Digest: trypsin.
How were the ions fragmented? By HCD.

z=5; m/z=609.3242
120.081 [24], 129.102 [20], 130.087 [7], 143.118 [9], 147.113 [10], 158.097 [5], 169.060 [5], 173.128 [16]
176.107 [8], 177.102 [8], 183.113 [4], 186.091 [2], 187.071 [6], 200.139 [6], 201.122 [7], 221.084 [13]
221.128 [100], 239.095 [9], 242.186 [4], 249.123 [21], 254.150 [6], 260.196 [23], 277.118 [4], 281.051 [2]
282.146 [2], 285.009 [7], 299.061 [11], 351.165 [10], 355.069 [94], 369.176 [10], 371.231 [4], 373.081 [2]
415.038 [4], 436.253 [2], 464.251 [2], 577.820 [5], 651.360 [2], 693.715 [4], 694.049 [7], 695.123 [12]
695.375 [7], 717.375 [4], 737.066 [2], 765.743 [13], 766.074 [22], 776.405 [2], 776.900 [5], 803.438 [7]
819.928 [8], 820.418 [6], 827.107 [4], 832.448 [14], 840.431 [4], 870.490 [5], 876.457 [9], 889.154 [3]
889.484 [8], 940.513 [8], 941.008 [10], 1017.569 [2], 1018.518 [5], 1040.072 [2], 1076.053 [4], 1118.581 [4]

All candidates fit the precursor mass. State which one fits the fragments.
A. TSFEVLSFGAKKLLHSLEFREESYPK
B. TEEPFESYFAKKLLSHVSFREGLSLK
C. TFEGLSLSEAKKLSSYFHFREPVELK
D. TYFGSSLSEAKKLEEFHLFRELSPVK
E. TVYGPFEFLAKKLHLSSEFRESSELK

C, which is TFEGLSLSEAKKLSSYFHFREPVELK.

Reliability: 0.99
Peak labels: 120.081: F immonium, 129.102: y1-H2O, 130.087: y1-NH3, 147.113: y1, 169.060: int(EG-H2O), 173.128: int(LS-CO), 183.113: int(LS-H2O), 187.071: int(EG), 200.139: int(AK), 201.122: int(LS), 221.128: a2, 242.186: y2-H2O, 249.123: b2, 260.196: y2, 277.118: int(FE), 371.231: y3-H2O, 577.820: y9(2+), 651.360: y10(2+), 693.715: y17(3+), 694.049: y17(3+) isotope, 765.743: y19(3+), 766.074: y19(3+) isotope, 776.405: y12(2+), 803.438: y20(3+), 819.928: y13(2+), 832.448: y21(3+), 870.490: y7, 876.457: y14(2+), 889.154: y23(3+), 889.484: y23(3+) isotope, 940.513: y15(2+), 941.008: y15(2+) isotope, 1017.569: y8, 1040.072: y17(2+)